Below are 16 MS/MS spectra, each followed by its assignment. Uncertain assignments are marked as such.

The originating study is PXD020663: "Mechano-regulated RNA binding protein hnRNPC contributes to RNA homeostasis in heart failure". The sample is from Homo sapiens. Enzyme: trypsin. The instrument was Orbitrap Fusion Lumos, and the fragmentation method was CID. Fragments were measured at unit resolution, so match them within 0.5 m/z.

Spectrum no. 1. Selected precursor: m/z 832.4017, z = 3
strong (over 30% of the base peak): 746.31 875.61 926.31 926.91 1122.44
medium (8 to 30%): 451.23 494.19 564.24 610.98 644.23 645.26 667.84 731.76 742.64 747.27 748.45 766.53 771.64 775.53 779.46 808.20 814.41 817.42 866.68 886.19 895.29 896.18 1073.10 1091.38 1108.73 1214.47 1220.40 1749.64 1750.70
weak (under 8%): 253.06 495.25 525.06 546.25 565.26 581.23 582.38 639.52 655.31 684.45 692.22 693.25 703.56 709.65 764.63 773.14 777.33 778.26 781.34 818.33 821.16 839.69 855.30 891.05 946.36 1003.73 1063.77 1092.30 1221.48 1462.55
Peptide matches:
* [TMTpro]-EC[Carbamidomethyl]VDSPVEGGQSEAPPSLVSF: almost certain
Mass error: -1.0 ppm
Precursor neutral mass: 2494.183 Da
Order not fixed by the main ion series: E1-V3, P6-V7, P15-V19, S20-F21
Fragment ions: y2 +SF = 253.06, y7 = 746.31, y8 +A = 817.42, y9 +E = 946.36, b3 +[TMTpro]-EC[Carbamidomethyl]V = 693.25, b4 +D = 808.20, b5 +S = 895.29, b7 +PV = 1091.38, b8 +E = 1220.40, b8++ = 610.98, b10++ +GG = 667.84, b11 +Q = 1462.55, b11++ = 731.76, b12++ +S = 775.53, b13++ +E = 839.69, b14 +A = 1749.64, b14++ = 875.61, b19++ = 1122.44, b12-H2O++ = 766.53, y7 iso1 = 747.27, y8 iso1 = 818.33, b5 iso1 = 896.18, b7 iso1 = 1092.30, b8 iso1 = 1221.48

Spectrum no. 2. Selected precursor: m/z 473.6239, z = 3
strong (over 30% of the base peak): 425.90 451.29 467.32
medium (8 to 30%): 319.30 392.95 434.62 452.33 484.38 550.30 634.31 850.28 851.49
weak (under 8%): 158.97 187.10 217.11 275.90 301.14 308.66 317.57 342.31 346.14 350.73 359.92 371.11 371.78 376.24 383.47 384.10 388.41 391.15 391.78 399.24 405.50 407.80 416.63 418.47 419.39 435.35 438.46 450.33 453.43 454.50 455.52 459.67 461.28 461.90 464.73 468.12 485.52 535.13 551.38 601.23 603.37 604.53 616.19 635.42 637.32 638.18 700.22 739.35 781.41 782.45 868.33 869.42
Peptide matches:
* [TMTpro]-ETVFSVK[TMTpro] as its M+1 isotope: almost certain
Precursor neutral mass: 1417.850 Da (M+1 peak)
Order not fixed by the main ion series: E1-T2
Fragment ions: y1 +K[TMTpro] = 451.29, y2 +V = 550.30, y3 +S = 637.32, y3++ = 319.30, y4++ +F = 392.95, b2 +[TMTpro]-ET = 535.13, b3 +V = 634.31, b4 +F = 781.41, b4++ = 391.15, b5 +S = 868.33, b5++ = 434.62, b6++ +V = 484.38, b5-H2O++ = 425.90, prec-H2O+++ = 467.32, y1 iso1 = 452.33, y2 iso1 = 551.38, b3 iso1 = 635.42, y3 iso1 = 638.18, b4 iso1 = 782.45, b5 iso1 = 869.42

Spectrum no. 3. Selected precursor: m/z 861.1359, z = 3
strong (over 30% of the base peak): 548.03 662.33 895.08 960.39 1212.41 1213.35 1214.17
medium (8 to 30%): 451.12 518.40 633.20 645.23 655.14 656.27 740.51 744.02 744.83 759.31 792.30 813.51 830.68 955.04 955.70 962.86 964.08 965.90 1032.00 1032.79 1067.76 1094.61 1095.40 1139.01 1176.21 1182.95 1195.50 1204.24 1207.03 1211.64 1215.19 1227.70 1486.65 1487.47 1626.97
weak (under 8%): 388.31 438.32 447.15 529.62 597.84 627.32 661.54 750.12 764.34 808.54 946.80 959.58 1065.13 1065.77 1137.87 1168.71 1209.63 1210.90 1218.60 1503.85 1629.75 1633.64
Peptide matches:
* [TMTpro]-AAAHHYGAQC[Carbamidomethyl]DK[TMTpro]PNK[TMTpro] as its M+1 isotope: almost certain
Precursor neutral mass: 2580.386 Da (M+1 peak)
Order not fixed by the main ion series: A1-A2, G7-Q9, P13-N14
Fragment ions: y1 +K[TMTpro] = 451.12, y3 +PN = 662.33, y4 +K[TMTpro] = 1094.61, y4++ = 548.03, y5 +D = 1209.63, y9++ = 813.51, y10++ +Y = 895.08, y12++ +HH = 1032.00, y13++ +A = 1067.76, b2 +[TMTpro]-AA = 447.15, b3 +A = 518.40, b4 +H = 655.14, b5 +H = 792.30, b9 = 1211.64, b11 +C[Carbamidomethyl]D = 1486.65, b11++ = 744.02, b12++ +K[TMTpro] = 960.39, b14++ +PN = 1065.77, y3-NH3 = 645.23, y7-H2O++ = 740.51, a4 = 627.32, a5 = 764.34, b11 iso1 = 1487.47

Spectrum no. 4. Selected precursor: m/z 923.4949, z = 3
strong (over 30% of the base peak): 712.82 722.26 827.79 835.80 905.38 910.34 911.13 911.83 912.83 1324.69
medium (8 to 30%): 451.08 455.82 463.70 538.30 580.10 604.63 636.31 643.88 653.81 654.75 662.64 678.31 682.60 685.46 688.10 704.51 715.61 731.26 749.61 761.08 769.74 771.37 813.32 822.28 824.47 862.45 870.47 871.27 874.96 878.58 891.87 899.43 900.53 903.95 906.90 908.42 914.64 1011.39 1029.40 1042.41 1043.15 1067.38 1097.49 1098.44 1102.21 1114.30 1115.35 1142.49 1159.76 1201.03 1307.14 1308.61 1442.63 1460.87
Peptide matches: no confident match
Precursor neutral mass: 2767.463 Da

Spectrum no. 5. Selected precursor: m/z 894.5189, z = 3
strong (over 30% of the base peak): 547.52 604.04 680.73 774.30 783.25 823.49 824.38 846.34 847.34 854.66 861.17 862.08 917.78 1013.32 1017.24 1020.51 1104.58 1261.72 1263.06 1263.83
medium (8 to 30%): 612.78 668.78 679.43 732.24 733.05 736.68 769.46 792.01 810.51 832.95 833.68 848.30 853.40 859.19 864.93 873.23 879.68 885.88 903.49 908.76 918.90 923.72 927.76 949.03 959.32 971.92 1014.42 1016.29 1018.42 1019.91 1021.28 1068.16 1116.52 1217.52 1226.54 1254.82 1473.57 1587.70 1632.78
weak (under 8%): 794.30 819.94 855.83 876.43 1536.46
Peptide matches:
* [TMTpro]-QLK[TMTpro]DIEQTVGLPVTLTC[Carbamidomethyl]R as its M+2 isotope: more likely than not
Precursor neutral mass: 2680.535 Da (M+2 peak)
Fragment ions: y7 = 846.34, y8 +L = 959.32, y14++ = 794.30, b4++ = 547.52, b5++ +I = 604.04, b6++ +E = 668.78, b8++ +QT = 783.25, b9++ +V = 832.95, b10++ +G = 861.17, b11++ +L = 917.78, b9-H2O++ = 823.49, b11-H2O++ = 908.76, y7 iso1 = 847.34

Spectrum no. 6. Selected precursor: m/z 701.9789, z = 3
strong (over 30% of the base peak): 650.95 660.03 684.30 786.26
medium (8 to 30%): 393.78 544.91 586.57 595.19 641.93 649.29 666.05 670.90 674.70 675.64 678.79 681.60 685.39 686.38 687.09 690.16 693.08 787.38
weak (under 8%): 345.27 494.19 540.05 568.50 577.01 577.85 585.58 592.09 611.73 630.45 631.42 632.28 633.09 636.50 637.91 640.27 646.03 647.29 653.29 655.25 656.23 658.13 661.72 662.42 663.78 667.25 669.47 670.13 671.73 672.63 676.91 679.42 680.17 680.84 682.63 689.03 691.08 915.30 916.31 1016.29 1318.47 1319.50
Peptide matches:
* [TMTpro]-HEDGDETTEPPP[Oxidation]SGC[Carbamidomethyl]R: about even
* [TMTpro]-HEDGDETTEPP[Oxidation]PSGC[Carbamidomethyl]R: less likely
* [TMTpro]-HEDGDETTEP[Oxidation]PPSGC[Carbamidomethyl]R: less likely
Too few site-determining ions to place the modification firmly.
Precursor neutral mass: 2102.915 Da
Fragment ions under the best match: y5 = 592.09, y7 +PP = 786.26, y7++ = 393.78, y8 +E = 915.30, y9 +T = 1016.29, y12++ +DET = 681.60, b6++ = 494.19, b7++ +T = 544.91, b8++ +T = 595.19, b9 +E = 1318.47, b9++ = 660.03, b9-H2O++ = 650.95, y7 iso1 = 787.38, b9 iso1 = 1319.50

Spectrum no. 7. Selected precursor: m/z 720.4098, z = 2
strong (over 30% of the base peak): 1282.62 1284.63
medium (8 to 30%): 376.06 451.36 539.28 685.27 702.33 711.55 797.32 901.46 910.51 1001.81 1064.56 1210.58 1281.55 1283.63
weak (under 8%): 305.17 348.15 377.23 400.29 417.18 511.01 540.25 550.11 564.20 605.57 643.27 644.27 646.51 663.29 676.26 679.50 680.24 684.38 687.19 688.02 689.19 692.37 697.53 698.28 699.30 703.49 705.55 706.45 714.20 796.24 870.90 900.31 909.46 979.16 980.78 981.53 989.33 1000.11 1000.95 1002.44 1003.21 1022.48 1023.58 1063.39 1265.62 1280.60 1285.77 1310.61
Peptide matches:
* [TMTpro]-AYWALLNQR as its M+1 isotope: more likely than not
Precursor neutral mass: 1438.805 Da (M+1 peak)
Fragment ions: y3 +NQR = 417.18, y5 +LL = 643.27, y7 +WA = 900.31, y8 +Y = 1063.39, b1 +[TMTpro]-A = 376.06, b2 +Y = 539.28, b4 +WA = 796.24, b5 +L = 909.46, b6 +L = 1022.48, a1 = 348.15, b1 iso1 = 377.23, b2 iso1 = 540.25

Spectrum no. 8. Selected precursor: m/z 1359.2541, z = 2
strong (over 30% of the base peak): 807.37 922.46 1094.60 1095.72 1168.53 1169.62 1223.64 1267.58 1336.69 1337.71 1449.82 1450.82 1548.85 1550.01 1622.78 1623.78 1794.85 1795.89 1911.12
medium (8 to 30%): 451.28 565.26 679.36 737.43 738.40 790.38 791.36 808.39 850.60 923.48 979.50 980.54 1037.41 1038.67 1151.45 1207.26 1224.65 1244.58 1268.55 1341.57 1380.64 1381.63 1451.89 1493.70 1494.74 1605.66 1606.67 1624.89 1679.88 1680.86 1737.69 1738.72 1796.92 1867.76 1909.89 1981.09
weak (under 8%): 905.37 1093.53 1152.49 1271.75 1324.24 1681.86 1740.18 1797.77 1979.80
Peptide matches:
* [TMTpro]-K[TMTpro]LEDEILVMDDQNNK[TMTpro] as its M+1 isotope: more likely than not
* [TMTpro]-K[TMTpro]LEDEILVMDDQ[Deamidated]NNK[TMTpro]: less likely
* [TMTpro]-K[TMTpro]LEDEILVMDDQN[Deamidated]NK[TMTpro]: less likely
The 1 Da shift has two readings: isotope or deamidation.
Precursor neutral mass: 2716.494 Da (M+1 peak)
Fragment ions under the best match: y1 +K[TMTpro] = 451.28, y2 +N = 565.26, y3 +N = 679.36, y4 +Q = 807.37, y5 +D = 922.46, y6 +D = 1037.41, y7 +M = 1168.53, y8 +V = 1267.58, y9 +L = 1380.64, y10 +I = 1493.70, y11 +E = 1622.78, y12 +D = 1737.69, y14 +LE = 1979.80, b1 +[TMTpro]-K[TMTpro] = 737.43, b2 +L = 850.60, b3 +E = 979.50, b4 +D = 1094.60, b5 +E = 1223.64, b6 +I = 1336.69, b7 +L = 1449.82, b8 +V = 1548.85, b9 +M = 1679.88, b10 +D = 1794.85, b11 +D = 1909.89, y4-NH3 = 790.38, y5-NH3 = 905.37, y7-NH3 = 1151.45, y11-NH3 = 1605.66, b1 iso1 = 738.40, y4-NH3 iso1 = 791.36, y4 iso1 = 808.39, y5 iso1 = 923.48, b3 iso1 = 980.54, b4 iso1 = 1095.72, y7-NH3 iso1 = 1152.49, y7 iso1 = 1169.62, b5 iso1 = 1224.65, y8 iso1 = 1268.55, b6 iso1 = 1337.71, y11-NH3 iso1 = 1606.67

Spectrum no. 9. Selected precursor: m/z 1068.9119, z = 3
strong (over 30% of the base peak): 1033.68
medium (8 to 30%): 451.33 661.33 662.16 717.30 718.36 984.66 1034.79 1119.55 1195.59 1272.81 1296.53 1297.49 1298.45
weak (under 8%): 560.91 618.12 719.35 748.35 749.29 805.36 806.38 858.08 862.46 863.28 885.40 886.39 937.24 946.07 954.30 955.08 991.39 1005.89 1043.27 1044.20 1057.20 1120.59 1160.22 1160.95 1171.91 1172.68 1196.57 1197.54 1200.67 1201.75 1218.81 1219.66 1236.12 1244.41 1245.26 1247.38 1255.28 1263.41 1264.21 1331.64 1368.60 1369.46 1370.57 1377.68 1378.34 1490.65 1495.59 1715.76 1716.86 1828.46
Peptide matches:
* [TMTpro]-AGGAGVPAFYTPTGYGTLVQEGGSPIK[TMTpro] as its M+1 isotope: more likely than not
* [TMTpro]-AGGAGVPAFYTPTGYGTLVQ[Deamidated]EGGSPIK[TMTpro]: less likely
The 1 Da shift has two readings: isotope or deamidation.
Precursor neutral mass: 3203.714 Da (M+1 peak)
Fragment ions under the best match: y1 +K[TMTpro] = 451.33, y3 +PI = 661.33, y5 +GS = 805.36, y6 +G = 862.46, y7 +E = 991.39, y8 +Q = 1119.55, y10 +LV = 1331.64, y19++ = 1160.22, b5 = 618.12, b6 +V = 717.30, b8 +PA = 885.40, b11 +FYT = 1296.53, b15++ = 858.08, b18-H2O++ = 984.66, b19-H2O++ = 1033.68, b10 or y20++ = 1195.59, y3 iso1 = 662.16, b6 iso1 = 718.36, y5 iso1 = 806.38, y6 iso1 = 863.28, y8 iso1 = 1120.59

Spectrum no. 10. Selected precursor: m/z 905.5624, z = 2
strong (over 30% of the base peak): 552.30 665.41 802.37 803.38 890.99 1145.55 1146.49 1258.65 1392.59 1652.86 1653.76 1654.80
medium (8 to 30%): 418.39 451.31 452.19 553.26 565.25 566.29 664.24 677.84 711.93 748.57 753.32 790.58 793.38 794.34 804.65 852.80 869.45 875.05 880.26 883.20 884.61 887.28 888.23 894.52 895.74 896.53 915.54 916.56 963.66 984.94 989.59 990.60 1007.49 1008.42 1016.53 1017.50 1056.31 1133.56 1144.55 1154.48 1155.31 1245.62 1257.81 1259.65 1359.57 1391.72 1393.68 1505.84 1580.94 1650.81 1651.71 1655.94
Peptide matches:
* [TMTpro]-LFVETLHITK[TMTpro] as its M+1 isotope: almost certain
Precursor neutral mass: 1809.110 Da (M+1 peak)
Order not fixed by the main ion series: none
Fragment ions: y1 +K[TMTpro] = 451.31, y2 +T = 552.30, y3 +I = 665.41, y4 +H = 802.37, y5 +L = 915.54, y6 +T = 1016.53, y7 +E = 1145.55, y9 +FV = 1391.72, b2 +[TMTpro]-LF = 565.25, b3 +V = 664.24, b4 +E = 793.38, b5 +T = 894.52, b6 +L = 1007.49, b7 +H = 1144.55, b8 +I = 1257.81, b6-H2O = 989.59, y1 iso1 = 452.19, y2 iso1 = 553.26, y4 iso1 = 803.38, y7 iso1 = 1146.49

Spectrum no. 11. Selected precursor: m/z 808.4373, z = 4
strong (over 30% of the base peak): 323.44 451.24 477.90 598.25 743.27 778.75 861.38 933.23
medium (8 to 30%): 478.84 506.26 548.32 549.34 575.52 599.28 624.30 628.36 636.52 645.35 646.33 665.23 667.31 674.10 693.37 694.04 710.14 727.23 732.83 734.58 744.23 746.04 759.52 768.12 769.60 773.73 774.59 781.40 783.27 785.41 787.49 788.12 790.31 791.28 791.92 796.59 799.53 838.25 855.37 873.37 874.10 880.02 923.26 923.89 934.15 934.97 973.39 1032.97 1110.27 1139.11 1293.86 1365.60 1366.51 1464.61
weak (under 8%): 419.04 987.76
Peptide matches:
* [TMTpro]-YGVGEPLESEPVLAVNPYGPPDPPK[TMTpro] as its M+1 isotope: highly likely
Precursor neutral mass: 3229.720 Da (M+1 peak)
Order not fixed by the main ion series: Y1-V3, G4-E10, P11-V12, P17-Y18, P20-D22
Fragment ions: y1 +K[TMTpro] = 451.24, y2 +P = 548.32, y3 +P = 645.35, y3++ = 323.44, y6++ +PPD = 477.90, y7++ +G = 506.26, y9++ +PY = 636.52, y10++ +N = 693.37, y12++ +AV = 778.75, y15++ +PVL = 933.23, b3 +[TMTpro]-YGV = 624.30, b10 = 1365.60, b12++ +PV = 781.40, b13++ +L = 838.25, b14++ +A = 873.37, b15++ +V = 923.26, b18++ +NPY = 1110.27, y3-NH3 = 628.36

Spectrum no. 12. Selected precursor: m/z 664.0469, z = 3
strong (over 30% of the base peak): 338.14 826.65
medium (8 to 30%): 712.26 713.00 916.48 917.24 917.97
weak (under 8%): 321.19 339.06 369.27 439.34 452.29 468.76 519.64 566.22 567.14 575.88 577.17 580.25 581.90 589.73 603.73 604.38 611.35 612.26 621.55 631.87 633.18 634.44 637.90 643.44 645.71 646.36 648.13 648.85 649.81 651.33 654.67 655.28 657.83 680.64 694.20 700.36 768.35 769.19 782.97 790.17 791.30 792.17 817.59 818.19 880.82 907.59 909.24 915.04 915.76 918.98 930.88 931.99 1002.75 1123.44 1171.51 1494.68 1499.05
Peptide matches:
* [TMTpro]-K[TMTpro]AQTLASDLDYR as its M+1 isotope: almost certain
Precursor neutral mass: 1989.119 Da (M+1 peak)
Order not fixed by the main ion series: K1-L5, L9-D10, Y11-R12
Fragment ions: y2 +YR = 338.14, y4 +LD = 566.22, b5++ = 575.88, b6++ +A = 611.35, b7++ +S = 655.28, b8++ +D = 712.26, b10++ +LD = 826.65, y2-NH3 = 321.19, b10-H2O++ = 817.59, prec-H2O+++ = 657.83, y4 iso1 = 567.14

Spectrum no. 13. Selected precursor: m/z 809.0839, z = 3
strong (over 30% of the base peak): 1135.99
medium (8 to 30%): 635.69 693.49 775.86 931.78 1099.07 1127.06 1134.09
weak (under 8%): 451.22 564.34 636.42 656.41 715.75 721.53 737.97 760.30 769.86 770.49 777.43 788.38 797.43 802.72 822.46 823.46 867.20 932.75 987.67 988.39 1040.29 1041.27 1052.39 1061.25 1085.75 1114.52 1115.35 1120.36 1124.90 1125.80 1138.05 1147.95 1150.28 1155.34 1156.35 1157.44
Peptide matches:
* [TMTpro]-YSQK[Succinyl]EDRYEEEIK[TMTpro]: highly likely
Mass error: -0.3 ppm
Precursor neutral mass: 2424.230 Da
Order not fixed by the main ion series: Y1-E5, Y8-E9
Fragment ions: y1 +K[TMTpro] = 451.22, y2 +I = 564.34, y4 +EE = 822.46, y7++ +RYE = 635.69, b5 = 1040.29, b6 +D = 1155.34, b7++ +R = 656.41, b11++ = 931.78, y3 or y8++ = 693.49, y4 iso1 = 823.46, b6 iso1 = 1156.35

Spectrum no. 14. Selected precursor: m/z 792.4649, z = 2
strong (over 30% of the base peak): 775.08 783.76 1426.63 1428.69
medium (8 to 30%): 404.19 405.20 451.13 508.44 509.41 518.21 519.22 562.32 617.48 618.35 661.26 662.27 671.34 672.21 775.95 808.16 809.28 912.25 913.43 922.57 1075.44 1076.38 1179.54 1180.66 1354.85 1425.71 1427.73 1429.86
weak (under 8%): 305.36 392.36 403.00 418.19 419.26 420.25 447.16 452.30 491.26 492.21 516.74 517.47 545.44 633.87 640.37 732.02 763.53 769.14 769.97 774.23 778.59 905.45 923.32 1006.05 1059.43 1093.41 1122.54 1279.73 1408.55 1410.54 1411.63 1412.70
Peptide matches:
* [TMTpro]-VSAVNHYGK[TMTpro] as its M+1 isotope: almost certain
Precursor neutral mass: 1582.915 Da (M+1 peak)
Order not fixed by the main ion series: S2-A3
Fragment ions: y1 +K[TMTpro] = 451.13, y2 +G = 508.44, y3 +Y = 671.34, y4 +H = 808.16, y5 +N = 922.57, y8 +SAV = 1179.54, b1 +[TMTpro]-V = 404.19, b3 +SA = 562.32, b4 +V = 661.26, b5 +N = 775.08, b6 +H = 912.25, b7 +Y = 1075.44, y5-NH3 = 905.45, prec-NH3++ = 783.76, y1 iso1 = 452.30, y3 iso1 = 672.21, b5 iso1 = 775.95

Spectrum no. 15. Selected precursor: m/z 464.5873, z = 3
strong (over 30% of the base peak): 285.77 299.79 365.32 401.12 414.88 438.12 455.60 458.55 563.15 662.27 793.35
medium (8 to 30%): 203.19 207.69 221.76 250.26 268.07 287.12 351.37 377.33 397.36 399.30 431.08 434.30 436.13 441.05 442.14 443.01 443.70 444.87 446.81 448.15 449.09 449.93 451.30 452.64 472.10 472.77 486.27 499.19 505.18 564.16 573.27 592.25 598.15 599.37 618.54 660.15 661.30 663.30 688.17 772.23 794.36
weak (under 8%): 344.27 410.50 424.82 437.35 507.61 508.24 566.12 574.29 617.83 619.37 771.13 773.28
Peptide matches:
* [TMTpro]-HGVMVDATTR as its M+1 isotope: almost certain
Precursor neutral mass: 1390.740 Da (M+1 peak)
Order not fixed by the main ion series: T8-R10
Fragment ions: y4 = 448.15, y5 +D = 563.15, y6 +V = 662.27, y7 +M = 793.35, y7++ = 397.36, y8++ +V = 446.81, b1 +[TMTpro]-H = 442.14, b1++ = 221.76, b2 +G = 499.19, b2++ = 250.26, b3++ +V = 299.79, b4++ +M = 365.32, b5++ +V = 414.88, b6++ +D = 472.10, b7++ +A = 507.61, y4-NH3 = 431.08, prec-H2O+++ = 458.55, y5 iso1 = 564.16, y6 iso1 = 663.30, y7 iso1 = 794.36

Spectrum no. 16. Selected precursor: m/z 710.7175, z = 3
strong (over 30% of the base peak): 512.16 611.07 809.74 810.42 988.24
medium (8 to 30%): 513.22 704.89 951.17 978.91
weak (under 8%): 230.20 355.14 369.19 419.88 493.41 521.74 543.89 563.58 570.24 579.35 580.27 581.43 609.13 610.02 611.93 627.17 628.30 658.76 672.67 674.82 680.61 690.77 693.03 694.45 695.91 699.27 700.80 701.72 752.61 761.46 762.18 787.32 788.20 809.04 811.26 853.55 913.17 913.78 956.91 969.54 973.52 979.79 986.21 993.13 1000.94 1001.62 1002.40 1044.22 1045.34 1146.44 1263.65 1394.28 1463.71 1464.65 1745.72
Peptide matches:
* [TMTpro]-K[TMTpro]TFTAWC[Carbamidomethyl]N[Deamidated]SHLR: highly likely
Mass error: -1.4 ppm
Precursor neutral mass: 2129.131 Da
Order not fixed by the main ion series: H10-L11
Fragment ions: y4 = 512.16, y5 +N[Deamidated] = 627.17, y6 +C[Carbamidomethyl] = 787.32, y7 +W = 973.52, b1++ +[TMTpro]-K[TMTpro] = 369.19, b2++ +T = 419.88, b3++ +F = 493.41, b4++ +T = 543.89, b5++ +A = 579.35, b6++ +W = 672.67, b7++ +C[Carbamidomethyl] = 752.61, b8++ +N[Deamidated] = 809.74, b9++ +S = 853.55, b11++ +HL = 978.91, b11-H2O++ = 969.54, prec-H2O+++ = 704.89, y4 iso1 = 513.22, y6 iso1 = 788.20